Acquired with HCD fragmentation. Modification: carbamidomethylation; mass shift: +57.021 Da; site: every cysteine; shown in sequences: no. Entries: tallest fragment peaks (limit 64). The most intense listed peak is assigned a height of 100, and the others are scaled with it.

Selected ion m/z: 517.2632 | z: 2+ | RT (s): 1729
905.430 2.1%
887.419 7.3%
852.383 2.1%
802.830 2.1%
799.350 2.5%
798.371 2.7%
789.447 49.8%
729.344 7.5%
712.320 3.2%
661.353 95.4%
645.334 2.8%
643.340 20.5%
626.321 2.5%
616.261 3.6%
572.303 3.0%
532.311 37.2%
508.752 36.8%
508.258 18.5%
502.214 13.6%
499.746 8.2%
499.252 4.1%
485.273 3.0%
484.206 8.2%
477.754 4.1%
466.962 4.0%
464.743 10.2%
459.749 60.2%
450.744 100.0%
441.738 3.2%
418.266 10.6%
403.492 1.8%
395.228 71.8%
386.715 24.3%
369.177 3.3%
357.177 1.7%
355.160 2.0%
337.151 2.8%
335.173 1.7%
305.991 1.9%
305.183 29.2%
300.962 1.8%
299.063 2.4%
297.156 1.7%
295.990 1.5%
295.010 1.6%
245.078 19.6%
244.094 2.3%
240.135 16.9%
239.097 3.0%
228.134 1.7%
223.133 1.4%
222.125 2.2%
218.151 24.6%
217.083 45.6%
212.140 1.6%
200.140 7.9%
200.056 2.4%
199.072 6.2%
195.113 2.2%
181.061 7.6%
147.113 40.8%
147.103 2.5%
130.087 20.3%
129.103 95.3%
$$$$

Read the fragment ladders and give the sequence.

Precursor m/z = 517.2632, charge = 2+, neutral mass = 1032.512 Da.

The y ladder begins at 19.018 (water plus a proton) and is read from the C-terminus:
y1 147.113: +128.095 = K
y2 218.151: +71.038 = A
y3 305.183: +87.032 = S
y4 418.266: +113.083 = L/I
y5 532.311: +114.045 = N
y6 661.353: +129.042 = E
y7 789.447: +128.094 = K
Remaining mass between the last y ion and MH+: 244.07 = possibly D + E, or M(+15.99) + P (order not shown)

Take a proton (1.007) as the start and read the b series from the N-terminus:
b2 245.078: +244.071 = possibly D + E, or M(+15.99) + P (order not shown)
b4 502.214: +257.136 = possibly A + W, or E + K, or R + T (order not shown)
b5 616.261: +114.047 = N
b6 729.344: +113.083 = L/I
b8 887.419: +158.075 = possibly A + S, or G + T (order not shown)
What is left from the last b ion to MH+ less water: 128.09 = K

Together the steps give [244.071]KENLSAK, with each open stretch written as its mass. Read L as L or I.

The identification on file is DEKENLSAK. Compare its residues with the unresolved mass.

244.071 Da is DE, whose residues add up to 244.070.
Total: 1032.509 Da calculated, 1032.512 Da from the precursor.

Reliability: secure, 99%
Ions assigned:
  129.10 y1-18
  130.09 y1-17
  147.11 y1
  200.14 y2-18
  217.08 a2
  218.15 y2
  228.13 int. NL
  244.09 int. EN
  245.08 b2
  305.18 y3
  355.16 b3-18
  357.18 int. ENL
  386.72 y7-17^2
  395.23 y7^2
  418.27 y4
  450.74 y8-18^2
  459.75 y8^2
  484.21 b4-18
  485.27 int. KENL
  502.21 b4
  508.26 prec-18^2
  508.75 prec-17^2
  532.31 y5
  616.26 b5
  643.34 y6-18
  661.35 y6
  712.32 b6-17
  729.34 b6
  789.45 y7
  798.37 b7-18
  799.35 b7-17
  887.42 b8